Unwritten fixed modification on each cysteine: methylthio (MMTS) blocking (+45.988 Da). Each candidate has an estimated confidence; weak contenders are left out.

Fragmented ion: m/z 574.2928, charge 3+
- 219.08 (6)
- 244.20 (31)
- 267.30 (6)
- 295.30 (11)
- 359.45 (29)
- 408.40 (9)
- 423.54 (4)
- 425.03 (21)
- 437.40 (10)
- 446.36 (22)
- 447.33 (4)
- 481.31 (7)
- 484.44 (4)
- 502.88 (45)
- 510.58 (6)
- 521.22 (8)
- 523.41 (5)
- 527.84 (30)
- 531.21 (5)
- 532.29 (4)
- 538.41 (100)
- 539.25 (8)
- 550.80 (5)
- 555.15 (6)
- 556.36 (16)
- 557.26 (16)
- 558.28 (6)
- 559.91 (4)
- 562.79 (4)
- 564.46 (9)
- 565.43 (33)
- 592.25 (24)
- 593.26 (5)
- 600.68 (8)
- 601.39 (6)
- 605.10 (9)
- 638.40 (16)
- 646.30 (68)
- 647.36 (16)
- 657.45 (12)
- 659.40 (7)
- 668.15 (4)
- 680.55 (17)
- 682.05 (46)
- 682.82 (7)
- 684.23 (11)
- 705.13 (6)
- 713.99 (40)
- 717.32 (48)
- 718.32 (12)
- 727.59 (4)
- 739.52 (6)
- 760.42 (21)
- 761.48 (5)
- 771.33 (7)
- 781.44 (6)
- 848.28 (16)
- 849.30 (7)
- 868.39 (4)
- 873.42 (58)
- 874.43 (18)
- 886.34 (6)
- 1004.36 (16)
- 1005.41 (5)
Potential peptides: {"YMILAPAIMAAESDPK": 0.99}
PTMs: none; Chemical formula: C77H125N17O23S2; Error: -0.6 ppm; Share of listed intensity explained: 80%; Backbone bonds with an ion: 11 of 15; Source protein: Myosin heavy chain, muscle (BEMITA_LOCUS1370, A0A9P0A0Z4); Observed mass: 1719.857 Da; Order not shown by the fragments: Y1-M2, P6-A7, A11-E12, P15-K16
Fragment annotation:
b10^2 538.41
y6 646.30
b8 873.42
y7 717.32
b13^2 682.05
b9^2 502.88
y14^2 713.99
y11^2 565.43
y2 244.20
y7^2 or y3 359.45
b5 592.25
y4 446.36
b7 760.42
y8^2 425.03
b8 M+1 874.43
y5-H2O 557.26
y8 848.28
y6 M+1 647.36
b12^2 638.40
y11-H2O^2 556.36
b9 1004.36
y13^2 657.45
y7 M+1 718.32
b2 295.30
b8^2 437.40
b3 408.40
y12^2 600.68
b4 521.22
y9^2 481.31
y8 M+1 849.30
b14^2 739.52
b7 M+1 761.48
b5 M+1 593.26
b9 M+1 1005.41
y4 M+1 447.33

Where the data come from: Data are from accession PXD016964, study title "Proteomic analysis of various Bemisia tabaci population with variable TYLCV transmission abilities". The specimen is from Bemisia tabaci. Conditions of this sample: material: whole adult insects; medium: cotton seedlings. Proteolysis: trypsin. Recorded on LTQ Orbitrap Velos. The fragment scans are low resolution (about ±0.5 m/z).